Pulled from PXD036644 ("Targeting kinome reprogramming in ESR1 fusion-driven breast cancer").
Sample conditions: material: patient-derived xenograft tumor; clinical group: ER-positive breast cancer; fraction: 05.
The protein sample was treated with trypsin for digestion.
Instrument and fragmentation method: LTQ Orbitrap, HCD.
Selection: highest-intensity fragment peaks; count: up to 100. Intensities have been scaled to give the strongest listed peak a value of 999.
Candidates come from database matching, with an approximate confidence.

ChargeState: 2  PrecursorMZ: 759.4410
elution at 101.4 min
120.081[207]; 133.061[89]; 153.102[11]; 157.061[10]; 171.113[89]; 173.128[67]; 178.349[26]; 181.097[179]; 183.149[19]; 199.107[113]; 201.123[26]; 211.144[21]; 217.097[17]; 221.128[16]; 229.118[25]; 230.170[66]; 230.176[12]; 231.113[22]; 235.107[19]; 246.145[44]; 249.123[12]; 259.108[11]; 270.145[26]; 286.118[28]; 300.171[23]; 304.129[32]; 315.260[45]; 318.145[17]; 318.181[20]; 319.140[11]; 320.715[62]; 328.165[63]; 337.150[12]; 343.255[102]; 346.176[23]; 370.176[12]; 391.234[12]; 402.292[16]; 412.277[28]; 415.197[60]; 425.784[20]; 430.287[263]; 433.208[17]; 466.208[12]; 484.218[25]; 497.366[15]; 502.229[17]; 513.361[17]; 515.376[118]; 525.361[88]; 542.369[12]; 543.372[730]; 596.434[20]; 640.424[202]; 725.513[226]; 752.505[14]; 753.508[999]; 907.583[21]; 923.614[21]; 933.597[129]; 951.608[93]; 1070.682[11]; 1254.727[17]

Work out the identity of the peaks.
133.06 is y1 +N; 246.15 is y2 +L; 343.26 is b1 +(tmt)-I; 430.29 is b2 +S; 543.37 is b3 +L; 640.42 is b4 +P; 753.51 is b5 +L; 951.61 is b7 +PT; 229.12 is y2-NH3; 412.28 is b2-H2O; 525.36 is b3-H2O; 933.60 is b7-H2O; 1254.73 is b10-H2O; 315.26 is a1; 402.29 is a2; 515.38 is a3; 725.51 is a5; 923.61 is a7; 171.11 is int PT-CO; 173.13 is int SL-CO; 181.10 is int PT-H2O; 183.15 is int LP-CO; 199.11 is int PT; 201.12 is int SL; 211.14 is int LP; 217.10 is int FS-H2O; 221.13 is int TF-CO; 231.11 is int TF-H2O; 235.11 is int FS; 249.12 is int TF; 328.17 is int PTF-H2O; 346.18 is int PTF; 433.21 is int PTFS; 120.08 is imm F; 230.17 is cleaved tag

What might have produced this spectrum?
(tmt)-ISLPLPTFSSLN
Match confidence: confident, 99%

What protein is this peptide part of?
Vimentin (Vim, P20152, Mus musculus), residues 411 to 422.

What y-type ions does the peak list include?
y1 and y2.

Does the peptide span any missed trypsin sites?
It has none.